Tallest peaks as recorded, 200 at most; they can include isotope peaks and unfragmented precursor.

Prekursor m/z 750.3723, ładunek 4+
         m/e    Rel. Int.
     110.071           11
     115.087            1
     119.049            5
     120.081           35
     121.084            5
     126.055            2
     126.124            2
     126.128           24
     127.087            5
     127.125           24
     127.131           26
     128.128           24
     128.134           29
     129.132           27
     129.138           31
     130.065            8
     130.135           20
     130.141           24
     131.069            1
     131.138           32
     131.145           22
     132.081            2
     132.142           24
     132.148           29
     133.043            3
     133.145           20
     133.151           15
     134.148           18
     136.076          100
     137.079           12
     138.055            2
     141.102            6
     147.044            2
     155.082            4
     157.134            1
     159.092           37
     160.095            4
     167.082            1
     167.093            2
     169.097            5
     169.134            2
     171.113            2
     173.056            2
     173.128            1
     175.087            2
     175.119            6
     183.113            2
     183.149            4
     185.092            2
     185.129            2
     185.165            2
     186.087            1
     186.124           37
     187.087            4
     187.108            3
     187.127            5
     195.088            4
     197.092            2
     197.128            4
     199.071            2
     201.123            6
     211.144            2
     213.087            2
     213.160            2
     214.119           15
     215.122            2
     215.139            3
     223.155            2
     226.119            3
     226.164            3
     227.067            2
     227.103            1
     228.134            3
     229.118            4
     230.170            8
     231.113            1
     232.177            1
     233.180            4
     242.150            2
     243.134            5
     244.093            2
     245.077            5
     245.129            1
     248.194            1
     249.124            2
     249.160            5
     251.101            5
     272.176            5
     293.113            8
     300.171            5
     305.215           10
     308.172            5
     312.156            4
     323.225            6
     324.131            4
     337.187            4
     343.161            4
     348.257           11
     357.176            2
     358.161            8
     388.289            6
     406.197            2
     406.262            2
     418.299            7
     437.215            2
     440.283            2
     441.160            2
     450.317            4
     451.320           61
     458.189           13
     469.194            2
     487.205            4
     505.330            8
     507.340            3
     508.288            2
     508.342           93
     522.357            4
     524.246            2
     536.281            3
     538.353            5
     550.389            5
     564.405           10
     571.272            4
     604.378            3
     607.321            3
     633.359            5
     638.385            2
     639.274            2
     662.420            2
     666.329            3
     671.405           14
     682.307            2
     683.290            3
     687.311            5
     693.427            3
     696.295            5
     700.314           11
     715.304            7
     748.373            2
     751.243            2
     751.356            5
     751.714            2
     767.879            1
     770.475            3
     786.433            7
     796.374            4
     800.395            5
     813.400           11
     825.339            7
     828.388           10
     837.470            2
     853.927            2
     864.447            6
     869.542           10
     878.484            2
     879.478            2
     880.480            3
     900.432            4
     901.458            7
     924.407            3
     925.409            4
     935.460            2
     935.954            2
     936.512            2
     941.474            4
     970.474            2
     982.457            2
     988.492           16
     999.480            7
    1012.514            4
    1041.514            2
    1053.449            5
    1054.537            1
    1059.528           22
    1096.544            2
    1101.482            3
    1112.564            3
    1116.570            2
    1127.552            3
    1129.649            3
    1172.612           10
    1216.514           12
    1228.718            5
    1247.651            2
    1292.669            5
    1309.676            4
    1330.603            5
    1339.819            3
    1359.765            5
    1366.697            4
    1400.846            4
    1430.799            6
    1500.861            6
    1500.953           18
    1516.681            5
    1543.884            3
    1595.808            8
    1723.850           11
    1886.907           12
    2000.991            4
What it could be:
1. NVEDIELWLYEVEGHLASDDYGK(tmtpro) - 0.99
Modifications: a TMTpro tag on K23 | Elemental formula: C129[13C]7H201N29[15N]2O45 | Matched intensity: 68% | Bond coverage: 20 of 22 | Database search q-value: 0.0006 | Order not shown by the fragments: N1-V2, E11-V12
Labelled peaks:
y1 451.320
y1^2+ 226.164
y2 508.342
y3 671.405
y4 786.433
y5 901.458
y6 988.492
y7 1059.528
y8 1172.612
y9 1309.676
y10 1366.697
y11^2+ 748.373
y13 1723.850
y14 1886.907
b2 214.119
b3 343.161
b4 458.189
b5 571.272
b6 700.314
b7 813.400
b8 999.480
b9 1112.564
b16^2+ 970.474
y7-18 1041.514
b2-17 197.092
b4-17 441.160
b6-18 682.307
b6-17 683.290
b7-17 796.374
b8-17 982.457
a2 186.124
int LA-28 157.134
int GH-28 167.093
int LA 185.129
int GH 195.088
int VE-28 201.123
int IE-28 215.139
int ED-18 227.067
int VE 229.118
int IE 243.134
int ED 245.077
int LW-28 272.176
int YE 293.113
int LW 300.171
int GHL 308.172
int EGH 324.131
int EDI 358.161
int LYE 406.197
int EGHL 437.215
int EDIE 487.205
imm H 110.071
imm Y 136.076
imm W 159.092
whole tag 305.215
tag reporter 126.124
tag reporter 126.128
tag reporter 127.125
tag reporter 127.131
tag reporter 128.128
tag reporter 128.134
tag reporter 129.132
tag reporter 129.138
tag reporter 130.135
tag reporter 130.141
tag reporter 131.138
tag reporter 131.145
tag reporter 132.142
tag reporter 132.148
tag reporter 133.145
tag reporter 133.151
tag reporter 134.148
imm Y M+1 137.079
imm W M+1 160.095
a2 M+1 187.127
b2 M+1 215.122

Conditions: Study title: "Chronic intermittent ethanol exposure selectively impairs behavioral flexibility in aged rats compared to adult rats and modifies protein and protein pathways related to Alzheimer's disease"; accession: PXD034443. The sample was obtained from Rattus norvegicus. Sample conditions: material: hippocampus; time: young adult (8 weeks old at start); tmt mix: ethanol gavage and water gavage rats; fraction: 14. The proteins had been digested by trypsin. Analysis was carried out on Q Exactive HF.